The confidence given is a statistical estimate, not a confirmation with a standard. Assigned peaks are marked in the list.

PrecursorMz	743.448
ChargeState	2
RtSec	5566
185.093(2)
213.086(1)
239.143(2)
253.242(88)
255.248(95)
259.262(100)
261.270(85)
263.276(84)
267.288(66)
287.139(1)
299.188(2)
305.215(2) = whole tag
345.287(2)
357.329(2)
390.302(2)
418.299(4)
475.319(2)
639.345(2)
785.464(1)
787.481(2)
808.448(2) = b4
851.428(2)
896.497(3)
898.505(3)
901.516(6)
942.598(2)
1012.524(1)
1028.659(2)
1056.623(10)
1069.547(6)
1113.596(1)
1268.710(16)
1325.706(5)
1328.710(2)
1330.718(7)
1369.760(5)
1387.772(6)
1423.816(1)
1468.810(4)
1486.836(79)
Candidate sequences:
1. [+304.2071]-VFQEVQK[+304.2071] 60%
Measured neutral mass: 1484.881 Da

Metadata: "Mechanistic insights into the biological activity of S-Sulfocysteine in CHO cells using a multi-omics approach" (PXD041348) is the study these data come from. Taxonomy: Cricetulus griseus. Recorded for this sample: run type: fraction series; strain: CHO-K1 GS; material: cells; extract: tryptic peptides, high pH reversed-phase fraction; fraction: fraction 3. Peptides were generated by digestion with trypsin. Run on timsTOF Pro.